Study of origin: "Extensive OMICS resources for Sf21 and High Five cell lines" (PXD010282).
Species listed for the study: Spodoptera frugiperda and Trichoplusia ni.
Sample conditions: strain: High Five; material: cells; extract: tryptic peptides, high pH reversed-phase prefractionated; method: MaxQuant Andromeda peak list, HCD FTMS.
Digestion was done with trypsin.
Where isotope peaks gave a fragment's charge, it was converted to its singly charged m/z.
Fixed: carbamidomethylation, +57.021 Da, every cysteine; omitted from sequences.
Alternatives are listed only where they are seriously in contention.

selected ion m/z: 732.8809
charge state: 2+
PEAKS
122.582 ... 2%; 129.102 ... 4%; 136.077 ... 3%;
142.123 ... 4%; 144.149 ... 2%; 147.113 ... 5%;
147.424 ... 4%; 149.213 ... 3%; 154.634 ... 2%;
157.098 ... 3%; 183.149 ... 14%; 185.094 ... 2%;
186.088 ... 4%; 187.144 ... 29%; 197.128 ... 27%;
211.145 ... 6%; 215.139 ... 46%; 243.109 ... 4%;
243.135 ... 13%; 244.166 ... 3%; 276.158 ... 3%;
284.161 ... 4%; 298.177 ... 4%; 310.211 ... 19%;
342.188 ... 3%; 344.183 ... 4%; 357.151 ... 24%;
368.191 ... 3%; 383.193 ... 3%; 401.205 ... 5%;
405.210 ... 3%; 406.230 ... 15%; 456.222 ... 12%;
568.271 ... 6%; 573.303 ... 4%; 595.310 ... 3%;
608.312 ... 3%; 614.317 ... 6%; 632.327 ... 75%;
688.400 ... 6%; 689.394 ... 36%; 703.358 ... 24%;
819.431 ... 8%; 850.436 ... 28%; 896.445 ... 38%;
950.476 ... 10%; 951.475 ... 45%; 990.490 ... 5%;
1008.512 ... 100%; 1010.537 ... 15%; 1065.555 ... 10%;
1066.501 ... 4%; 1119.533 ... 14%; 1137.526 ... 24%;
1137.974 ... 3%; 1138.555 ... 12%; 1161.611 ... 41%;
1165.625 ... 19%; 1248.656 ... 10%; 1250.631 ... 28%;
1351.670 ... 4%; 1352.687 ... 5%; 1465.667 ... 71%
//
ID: ITLEGTFAPQ(+0.98)TGTK - high
PTMs: deamidation on Q10 | Chemical formula: C65H105N15O23 | Theoretical neutral mass: 1463.7508 Da | Intensity explained: 55% | Bond coverage: 10 of 13 | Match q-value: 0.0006 | Measured neutral mass: 1463.747 Da | Residues the ladder does not order: P9-Q10, T11-T13
Fragment annotation: y1-18 at 129.102 | y1 at 147.113 | a2 at 187.144 | b2-18 at 197.128 | b2 at 215.139 | internal-LE at 243.135 | b3-18 at 310.211 | internal-TLE at 344.183 | internal-TLEG at 401.205 | y4 at 406.230 | y6-18 at 614.317 | y6 at 632.327 | y7 at 703.358 | y8 at 850.436 | y9 at 951.475 | y10-18 at 990.490 | y10 at 1008.512 | y11-18 at 1119.533 | y11 at 1137.526 | y12 at 1250.631 | y13 at 1351.670